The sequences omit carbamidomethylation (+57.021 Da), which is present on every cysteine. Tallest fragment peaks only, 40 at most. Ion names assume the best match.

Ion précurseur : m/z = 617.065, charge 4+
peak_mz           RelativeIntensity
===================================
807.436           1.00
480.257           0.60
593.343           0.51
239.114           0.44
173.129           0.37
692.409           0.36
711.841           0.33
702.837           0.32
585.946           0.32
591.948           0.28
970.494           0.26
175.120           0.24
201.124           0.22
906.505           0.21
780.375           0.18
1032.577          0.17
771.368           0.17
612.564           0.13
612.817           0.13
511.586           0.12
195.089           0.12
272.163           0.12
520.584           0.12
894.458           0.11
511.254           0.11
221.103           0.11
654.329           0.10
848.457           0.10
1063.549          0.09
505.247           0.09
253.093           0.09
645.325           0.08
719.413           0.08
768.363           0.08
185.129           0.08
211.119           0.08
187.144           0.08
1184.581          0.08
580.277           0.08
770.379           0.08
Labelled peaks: 175.120 -> y1, 211.119 -> a2, 221.103 -> b2-H2O, 239.114 -> b2, 253.093 -> int(DH), 272.163 -> int(IGT), 480.257 -> y4, 520.584 -> b14^3, 591.948 -> b16^3, 593.343 -> y5, 612.564 -> prec-H2O^4, 612.817 -> prec-H2O^4+i, 645.325 -> b12-H2O^2, 654.329 -> b12^2, 692.409 -> y6, 702.837 -> b13-H2O^2, 711.841 -> b13^2, 771.368 -> b14-H2O^2, 780.375 -> b14^2, 807.436 -> y7, 906.505 -> y8, 970.494 -> y17^2, 1063.549 -> y19^2
Best match: HTTSVGGWIRPN(deam)DHVDVIGTFR
ID confidence: good
Mods: deamidation on N12
Molecular formula: C109H165N33O33
Explained intensity: 72%
Backbone bonds with an ion: 11 of 21
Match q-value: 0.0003
Protein: Flp pilus assembly protein CpaB (MXAN_4652, Q1D3F5)
Residues: 129-150
Organism: Myxococcus xanthus
Neutral mass: 2464.231 Da
Order taken from the database: H1-T2, S4-V5, G6-N12, G19-F21

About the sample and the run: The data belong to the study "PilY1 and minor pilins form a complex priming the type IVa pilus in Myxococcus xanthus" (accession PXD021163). The sample comes from Myxococcus xanthus DK 1622. Sample details: strain: DK1622 derivative. The digestion used trypsin. MS instrument: Q Exactive.